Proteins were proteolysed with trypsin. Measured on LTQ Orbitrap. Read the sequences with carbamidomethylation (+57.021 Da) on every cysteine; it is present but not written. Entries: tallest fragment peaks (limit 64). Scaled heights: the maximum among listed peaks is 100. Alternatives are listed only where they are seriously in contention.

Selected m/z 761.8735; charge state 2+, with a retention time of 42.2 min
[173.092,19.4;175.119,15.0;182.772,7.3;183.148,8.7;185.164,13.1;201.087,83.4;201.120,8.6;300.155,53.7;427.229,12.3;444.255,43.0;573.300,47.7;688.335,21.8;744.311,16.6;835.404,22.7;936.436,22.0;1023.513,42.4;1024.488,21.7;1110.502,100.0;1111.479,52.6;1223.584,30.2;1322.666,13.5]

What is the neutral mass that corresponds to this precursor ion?
1521.732 Da [(m/z − 1.00728) × 2].

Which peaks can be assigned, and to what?
| m/z | ion |
|---|---|
| 175.119 | y1 +R |
| 444.255 | y4 +PAT |
| 573.300 | y5 +E |
| 688.335 | y6 +D |
| 936.436 | y8 +TF |
| 1110.502 | y10 +SS |
| 1223.584 | y11 +I |
| 1322.666 | y12 +V |
| 201.087 | b2 +AE |
| 300.155 | b3 +V |
| 835.404 | b8 |
| 427.229 | y4-NH3 |
| 173.092 | a2 |

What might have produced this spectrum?
#1 AEVISSTFDEPATR - 99%

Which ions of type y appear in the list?
y1, y4, y5, y6, y8, y10, y11 and y12.